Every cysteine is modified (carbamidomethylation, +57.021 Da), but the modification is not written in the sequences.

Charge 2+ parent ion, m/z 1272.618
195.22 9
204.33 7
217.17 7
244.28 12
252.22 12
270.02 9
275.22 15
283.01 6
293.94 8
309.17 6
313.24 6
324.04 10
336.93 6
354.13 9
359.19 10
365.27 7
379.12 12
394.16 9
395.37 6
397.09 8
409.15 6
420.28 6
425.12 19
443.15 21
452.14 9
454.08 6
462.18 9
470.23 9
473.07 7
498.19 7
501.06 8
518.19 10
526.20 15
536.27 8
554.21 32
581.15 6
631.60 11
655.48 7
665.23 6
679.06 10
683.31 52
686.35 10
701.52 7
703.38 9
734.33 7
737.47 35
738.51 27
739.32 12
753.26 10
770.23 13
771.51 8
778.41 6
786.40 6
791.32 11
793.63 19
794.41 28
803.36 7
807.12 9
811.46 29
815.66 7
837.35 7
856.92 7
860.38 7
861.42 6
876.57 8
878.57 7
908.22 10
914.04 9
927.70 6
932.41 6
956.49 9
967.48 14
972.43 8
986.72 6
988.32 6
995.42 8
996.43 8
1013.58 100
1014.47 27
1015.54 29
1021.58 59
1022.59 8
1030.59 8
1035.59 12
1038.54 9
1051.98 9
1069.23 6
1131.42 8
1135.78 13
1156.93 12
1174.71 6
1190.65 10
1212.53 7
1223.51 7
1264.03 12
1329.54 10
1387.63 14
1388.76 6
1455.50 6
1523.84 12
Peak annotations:
204.33 → y2 +GK
275.22 → y3 +A
443.15 → y5 +PA
686.35 → y8 +EGG
1329.54 → y14
1523.84 → y16 +PP
425.12 → b4
554.21 → b5 +E
683.31 → b6 +E
811.46 → b7 +K
908.22 → b8 +P
1021.58 → b9 +L
1135.78 → b22^2+
270.02 → b3-H2O
536.27 → b5-H2O
665.23 → b6-H2O
794.41 → b7-NH3
397.09 → a4
526.20 → a5
655.48 → a6
1022.59 → b9 isotope
Rank 1: TEGHEEKPLPPAQSQTQEGGPAAGK, probability 99%
Elemental formula: C107H170N32O40; Calculated mass: 2543.2252 Da; Share of listed intensity explained: 31%; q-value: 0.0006; Protein's organism: Rattus norvegicus; Neutral mass: 2543.221 Da; Stretches of unproven order: T1-H4, A12-Q17, E18-G20, P21-A22, G24-K25

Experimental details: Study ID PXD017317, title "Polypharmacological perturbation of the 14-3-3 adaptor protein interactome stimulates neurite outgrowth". Taxonomy: Rattus norvegicus. Sample conditions: material: cortical neuron lysate; time: 7 days in vitro; extract: GST-14-3-3 epsilon pull-down. Proteins were cut into peptides with trypsin. The mass spectrometer used for acquisition was Orbitrap Fusion. MS2 resolution: low (0.5 m/z tolerance).